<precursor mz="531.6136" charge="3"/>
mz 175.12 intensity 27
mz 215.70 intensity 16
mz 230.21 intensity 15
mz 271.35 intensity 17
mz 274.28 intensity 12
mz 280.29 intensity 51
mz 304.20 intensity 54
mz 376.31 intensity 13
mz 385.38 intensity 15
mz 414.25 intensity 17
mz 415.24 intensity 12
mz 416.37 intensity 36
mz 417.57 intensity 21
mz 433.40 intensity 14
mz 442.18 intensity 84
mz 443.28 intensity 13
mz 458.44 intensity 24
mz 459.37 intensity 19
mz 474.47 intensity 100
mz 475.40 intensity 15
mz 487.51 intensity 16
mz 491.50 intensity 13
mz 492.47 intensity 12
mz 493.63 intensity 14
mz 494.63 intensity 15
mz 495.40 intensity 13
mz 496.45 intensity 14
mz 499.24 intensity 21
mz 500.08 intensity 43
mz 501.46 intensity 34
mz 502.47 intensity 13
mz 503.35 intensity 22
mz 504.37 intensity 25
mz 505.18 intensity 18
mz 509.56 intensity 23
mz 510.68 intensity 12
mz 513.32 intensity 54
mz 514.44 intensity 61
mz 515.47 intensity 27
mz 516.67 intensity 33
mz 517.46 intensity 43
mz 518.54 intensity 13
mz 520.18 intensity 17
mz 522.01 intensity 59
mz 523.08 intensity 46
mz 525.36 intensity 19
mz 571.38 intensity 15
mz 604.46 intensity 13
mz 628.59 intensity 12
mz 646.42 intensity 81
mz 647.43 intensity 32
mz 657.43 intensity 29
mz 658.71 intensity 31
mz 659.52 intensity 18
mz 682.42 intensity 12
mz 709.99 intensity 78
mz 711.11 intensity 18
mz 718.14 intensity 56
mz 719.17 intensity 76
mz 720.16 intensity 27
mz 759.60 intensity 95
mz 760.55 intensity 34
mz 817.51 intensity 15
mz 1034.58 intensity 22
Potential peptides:
1) [TMT6plex]-SVTELC[Carbamidomethyl]DEVRR	99%
Mass error: -0.1 ppm; Cleavages seen: 7 of 10; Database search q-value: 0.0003; Protein: Type IV pilus assembly protein PilM (Synpcc7942_2453, Q31KD6); Order not shown by the fragments: S1-V2, C6-D7, V9-R10
Assigned peaks: 175.12 -> y1, 215.70 -> y3²⁺, 280.29 -> y4²⁺, 416.37 -> b2, 474.47 -> y7²⁺, 517.46 -> b3, 518.54 -> b3 M+1, 646.42 -> b4, 647.43 -> b4 M+1, 709.99 -> b10²⁺, 759.60 -> b5, 760.55 -> b5 M+1, 1034.58 -> b7

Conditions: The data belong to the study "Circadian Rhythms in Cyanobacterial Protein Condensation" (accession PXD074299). The sample analysed here came from Synechococcus elongatus PCC 7942 = FACHB-805. Pellet and supernatant proteins chloroform-methanol extracted, trypsin digested, TMT labelled and fractionated; nano C18 Reprosil column, 180 min ACN gradient, Orbitrap Fusion Lumos DDA top20 HCD. Recorded for this sample: strain: PCC 7942; time: dawn; extract: insoluble pellet fraction. The protease here was trypsin. The peptide ions were fragmented by CID; the mass spectrometer was Orbitrap Fusion Lumos. Fragment m/z values are accurate only to about 0.5.